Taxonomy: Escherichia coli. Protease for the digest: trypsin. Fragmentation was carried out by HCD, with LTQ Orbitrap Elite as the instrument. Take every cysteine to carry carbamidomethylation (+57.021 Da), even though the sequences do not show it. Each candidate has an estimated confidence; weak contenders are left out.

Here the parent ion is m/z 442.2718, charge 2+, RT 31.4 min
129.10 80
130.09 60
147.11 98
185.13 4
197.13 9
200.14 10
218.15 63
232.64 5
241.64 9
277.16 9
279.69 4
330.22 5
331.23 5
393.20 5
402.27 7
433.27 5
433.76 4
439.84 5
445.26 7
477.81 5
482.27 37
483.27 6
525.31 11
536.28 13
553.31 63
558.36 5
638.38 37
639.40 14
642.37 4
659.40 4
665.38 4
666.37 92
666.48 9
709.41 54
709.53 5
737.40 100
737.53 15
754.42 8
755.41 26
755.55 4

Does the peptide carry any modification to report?
Yes. Modification entry: cyclisation to pyroglutamate on the N-terminus.

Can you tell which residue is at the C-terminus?
Lysine (K)

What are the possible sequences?
[Gln->pyro-Glu]-QLTRALAK
Reliability: firm, 99%

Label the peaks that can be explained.
y(1)-H2O+ = 129.10 | y(1)-NH3+ = 130.09 | y(1)+ = 147.11 | int(AL) = 185.13 | a(2)+ = 197.13 | y(2)-H2O+ = 200.14 | y(2)+ = 218.15 | b(4)-H2O++ = 232.64 | b(4)++ = 241.64 | b(5)++ = 277.16 | y(5)++ = 279.69 | y(6)++ = 330.22 | y(3)+ = 331.23 | y(4)+ = 402.27 | precursor-H2O++ = 433.27 | precursor-NH3++ = 433.76 | b(4)+ = 482.27 | a(5)+ = 525.31 | b(5)-NH3+ = 536.28 | b(5)+ = 553.31 | y(5)+ = 558.36 | y(6)+ = 659.40

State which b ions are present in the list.
b4 and b5.

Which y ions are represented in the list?
y1, y2, y3, y4, y5 and y6.

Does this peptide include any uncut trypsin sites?
1, after R4.